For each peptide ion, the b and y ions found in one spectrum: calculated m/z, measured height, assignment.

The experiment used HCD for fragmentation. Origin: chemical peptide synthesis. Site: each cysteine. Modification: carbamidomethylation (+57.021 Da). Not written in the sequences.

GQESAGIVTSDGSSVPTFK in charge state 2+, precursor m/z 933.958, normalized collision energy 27
1681.828 ... 30 y17 | 1552.785 ... 80 y16 | 1465.753 ... 100 y15 | 1394.716 ... 390 y14 | 1375.634 ... 60 b15 | 1337.695 ... 120 y13 | 1276.565 ... 20 b14 | 1224.611 ... 839 y12
1189.533 ... 10 b13 | 1125.542 ... 659 y11 | 1045.480 ... 20 b11 | 1024.495 ... 240 y10 | 937.463 ... 120 y9 | 905.447 ... 20 y18++ | 843.421 ... 50 b9 | 841.418 ... 30 y17++
822.436 ... 130 y8 | 765.414 ... 30 y7 | 742.373 ... 120 b8 | 678.382 ... 40 y6 | 643.305 ... 200 b7 | 591.350 ... 50 y5 | 530.221 ... 80 b6 | 492.282 ... 999 y4
473.199 ... 80 b5 | 402.162 ... 50 b4 | 395.229 ... 30 y3 | 315.130 ... 110 b3 | 294.181 ... 60 y2 | 186.087 ... 190 b2 | 147.113 ... 30 y1

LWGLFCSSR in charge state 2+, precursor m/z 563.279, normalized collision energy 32
1012.467 ... 90 y8 | 826.388 ... 999 y7 | 769.366 ... 80 y6 | 656.282 ... 260 y5 | 509.214 ... 90 y4 | 506.737 ... 30 y8++ | 357.192 ... 120 b3 | 349.183 ... 30 y3
300.171 ... 140 b2 | 262.151 ... 10 y2 | 175.119 ... 20 y1

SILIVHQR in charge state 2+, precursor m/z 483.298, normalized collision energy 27
765.473 ... 999 y6 | 663.419 ... 20 b6 | 652.389 ... 769 y5 | 539.305 ... 819 y4 | 440.236 ... 410 y3 | 439.782 ... 60 y7++ | 427.292 ... 130 b4 | 383.240 ... 889 y6++
326.698 ... 170 y5++ | 314.207 ... 519 b3 | 303.178 ... 110 y2 | 270.156 ... 110 y4++ | 201.123 ... 629 b2 | 175.119 ... 50 y1

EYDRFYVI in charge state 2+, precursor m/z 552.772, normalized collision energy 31
973.441 ... 470 b7 | 874.373 ... 999 b6 | 812.430 ... 220 y6 | 711.310 ... 250 b5 | 564.241 ... 90 b4 | 231.170 ... 220 y2 | 132.102 ... 699 y1

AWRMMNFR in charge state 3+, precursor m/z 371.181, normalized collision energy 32
698.311 ... 240 y5 | 676.306 ... 20 b5 | 567.271 ... 160 y4 | 545.265 ... 40 b4 | 520.750 ... 999 y7++ | 436.230 ... 260 y3 | 427.710 ... 480 y6++ | 414.225 ... 220 b3
322.187 ... 180 y2 | 284.139 ... 20 y4++ | 258.124 ... 30 b2 | 207.616 ... 60 b3++ | 175.119 ... 370 y1

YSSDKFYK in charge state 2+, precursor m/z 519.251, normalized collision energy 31
891.388 ... 96 b7 | 874.430 ... 999 y7 | 787.398 ... 782 y6 | 728.325 ... 229 b6 | 700.366 ... 156 y5 | 585.340 ... 229 y4 | 457.245 ... 229 y3 | 453.162 ... 60 b4
437.719 ... 590 y7++ | 394.203 ... 205 y6++ | 310.176 ... 217 y2 | 251.103 ... 445 b2 | 147.113 ... 842 y1

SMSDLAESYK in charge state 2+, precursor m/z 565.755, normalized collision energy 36
912.431 ... 999 y8 | 825.399 ... 180 y7 | 710.372 ... 310 y6 | 597.288 ... 400 y5 | 526.251 ... 240 y4 | 421.139 ... 40 b4 | 397.208 ... 490 y3 | 310.176 ... 190 y2
306.112 ... 50 b3 | 219.080 ... 310 b2 | 147.113 ... 190 y1